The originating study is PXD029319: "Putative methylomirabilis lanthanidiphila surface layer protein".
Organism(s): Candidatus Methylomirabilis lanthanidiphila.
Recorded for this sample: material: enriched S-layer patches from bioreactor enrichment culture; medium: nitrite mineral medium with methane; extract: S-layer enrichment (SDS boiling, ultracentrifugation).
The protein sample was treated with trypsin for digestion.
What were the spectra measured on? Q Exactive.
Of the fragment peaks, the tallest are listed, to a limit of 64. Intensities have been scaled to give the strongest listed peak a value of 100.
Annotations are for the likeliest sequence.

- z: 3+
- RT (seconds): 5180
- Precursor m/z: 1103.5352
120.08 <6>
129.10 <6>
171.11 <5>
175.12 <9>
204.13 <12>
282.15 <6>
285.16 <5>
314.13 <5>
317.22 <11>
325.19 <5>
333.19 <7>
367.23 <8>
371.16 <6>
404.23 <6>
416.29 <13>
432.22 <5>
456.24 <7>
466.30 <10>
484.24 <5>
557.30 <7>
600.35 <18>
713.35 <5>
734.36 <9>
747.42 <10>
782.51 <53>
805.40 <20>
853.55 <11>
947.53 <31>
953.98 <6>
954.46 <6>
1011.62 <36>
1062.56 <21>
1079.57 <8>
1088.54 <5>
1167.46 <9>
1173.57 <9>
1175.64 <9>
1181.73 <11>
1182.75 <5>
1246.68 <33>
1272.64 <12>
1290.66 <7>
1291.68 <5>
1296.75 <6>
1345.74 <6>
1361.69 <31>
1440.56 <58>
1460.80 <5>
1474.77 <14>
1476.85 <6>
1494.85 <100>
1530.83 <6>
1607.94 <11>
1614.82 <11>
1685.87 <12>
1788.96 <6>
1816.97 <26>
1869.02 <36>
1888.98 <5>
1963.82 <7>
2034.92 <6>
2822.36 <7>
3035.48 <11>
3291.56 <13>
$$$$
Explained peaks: [(175.12, "y1+ +R"), (600.35, "y6+"), (747.42, "y7+ +F"), (947.53, "y9+ +SL"), (1062.56, "y10+ +D"), (1175.64, "y11+ +I"), (1246.68, "y12+ +A"), (1345.74, "y13+ +V"), (1530.83, "y15+ +AN"), (1869.02, "y18+ +PLQ"), (1088.54, "y21++ +PGD[+37.9559]"), (2822.36, "y28+"), (3035.48, "y31+ +GGV"), (1440.56, "b16+"), (285.16, "internal ANV"), (120.08, "immonium F")]
ID: SADGGVSATTTANPGDPLQANVAIDSLFPAASVR + a potassium ion in place of a proton (+37.956 Da) (site open), 40%